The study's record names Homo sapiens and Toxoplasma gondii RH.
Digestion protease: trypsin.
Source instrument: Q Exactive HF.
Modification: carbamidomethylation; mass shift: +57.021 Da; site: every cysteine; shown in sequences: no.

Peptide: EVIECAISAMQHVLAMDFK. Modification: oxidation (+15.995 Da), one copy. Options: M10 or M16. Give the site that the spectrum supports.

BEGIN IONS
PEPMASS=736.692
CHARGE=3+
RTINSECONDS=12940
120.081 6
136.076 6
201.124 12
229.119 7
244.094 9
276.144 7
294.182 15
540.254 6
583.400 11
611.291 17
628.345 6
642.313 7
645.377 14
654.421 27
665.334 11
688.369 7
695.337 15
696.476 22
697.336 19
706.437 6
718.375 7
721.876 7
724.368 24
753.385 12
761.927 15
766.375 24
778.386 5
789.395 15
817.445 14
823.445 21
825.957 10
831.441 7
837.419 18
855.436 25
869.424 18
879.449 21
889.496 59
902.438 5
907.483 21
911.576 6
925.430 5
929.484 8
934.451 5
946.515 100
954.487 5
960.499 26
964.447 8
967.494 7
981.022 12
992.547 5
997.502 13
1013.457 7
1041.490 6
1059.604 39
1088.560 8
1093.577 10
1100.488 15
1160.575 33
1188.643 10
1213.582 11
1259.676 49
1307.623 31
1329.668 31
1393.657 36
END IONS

It sits on M10: EVIECAISAM[Oxidation]QHVLAMDFK. The ion evidence from y6 at 724.368, y7 at 823.445 and y8 at 960.499 matches a modified M10 and not a modification on M16.

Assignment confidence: very strong, 99%
Peak identities:
mz,ion
294.182,y2
540.254,y4
611.291,y5
724.368,y6
823.445,y7
960.499,y8
1088.560,y9
1393.657,y12
697.336,y12 2+
789.395,y14 2+
869.424,y15 2+
229.119,b2
902.438,b8
1329.668,y12-CH4SO
665.334,y12-CH4SO 2+
837.419,y15-CH4SO 2+
925.430,y16-NH3 2+
201.124,a2
120.081,Imm-F
Another precursor seems to contribute: VLAELGPFPYPIR/2 at m/z 736.42, with y5 645.377, y7 889.496, y8 946.515, y9 1059.604, y10 1188.643, y11 1259.676